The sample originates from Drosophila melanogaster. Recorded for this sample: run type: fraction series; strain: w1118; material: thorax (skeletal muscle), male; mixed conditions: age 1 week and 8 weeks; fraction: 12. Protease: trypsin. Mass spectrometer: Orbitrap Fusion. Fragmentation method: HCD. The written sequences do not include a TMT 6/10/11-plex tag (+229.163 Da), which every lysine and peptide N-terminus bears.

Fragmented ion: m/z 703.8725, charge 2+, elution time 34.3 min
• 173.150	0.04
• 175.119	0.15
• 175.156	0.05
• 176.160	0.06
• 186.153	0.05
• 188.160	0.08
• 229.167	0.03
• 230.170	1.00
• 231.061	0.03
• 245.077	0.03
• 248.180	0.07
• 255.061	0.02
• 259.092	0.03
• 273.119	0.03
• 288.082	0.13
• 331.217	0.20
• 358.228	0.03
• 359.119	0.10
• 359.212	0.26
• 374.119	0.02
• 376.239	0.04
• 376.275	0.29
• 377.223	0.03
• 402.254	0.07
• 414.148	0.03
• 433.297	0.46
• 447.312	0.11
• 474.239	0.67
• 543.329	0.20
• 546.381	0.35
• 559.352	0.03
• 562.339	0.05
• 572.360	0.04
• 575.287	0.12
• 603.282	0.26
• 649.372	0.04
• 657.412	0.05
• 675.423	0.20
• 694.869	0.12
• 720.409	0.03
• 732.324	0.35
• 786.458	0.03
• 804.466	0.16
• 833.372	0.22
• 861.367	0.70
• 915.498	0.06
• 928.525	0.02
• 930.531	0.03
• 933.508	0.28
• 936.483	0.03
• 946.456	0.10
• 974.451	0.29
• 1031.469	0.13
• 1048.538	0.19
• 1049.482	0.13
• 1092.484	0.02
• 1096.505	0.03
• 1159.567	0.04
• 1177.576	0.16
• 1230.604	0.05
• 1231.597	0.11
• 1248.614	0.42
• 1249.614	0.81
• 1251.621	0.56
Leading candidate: EDEEELGK
Conf.: high
Theoretical neutral mass: 1405.7342 Da
Precursor error: -2.7 ppm
Intensity explained: 62%
Backbone bonds with an ion: 7 of 7
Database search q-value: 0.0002
Organism: Drosophila melanogaster
Measured neutral mass: 1405.730 Da
Residues whose order the peaks leave open: none
What each peak is: 230.170 = tag ion; 861.367 = b5; 474.239 = b2; 433.297 = y2; 732.324 = b4; 546.381 = y3; 974.451 = b6; 376.275 = y1; 933.508 = y6; 603.282 = b3; 359.212 = b1; 833.372 = a5; 675.423 = y4; 331.217 = a1; 1048.538 = y7; 804.466 = y5; 1031.469 = b7; 694.869 = parent-H2O^2; 575.287 = a3; 946.456 = a6; 915.498 = y6-H2O; 657.412 = y4-H2O; 786.458 = y5-H2O; 259.092 = internal-EE; 245.077 = internal-DE; 374.119 = internal-DEE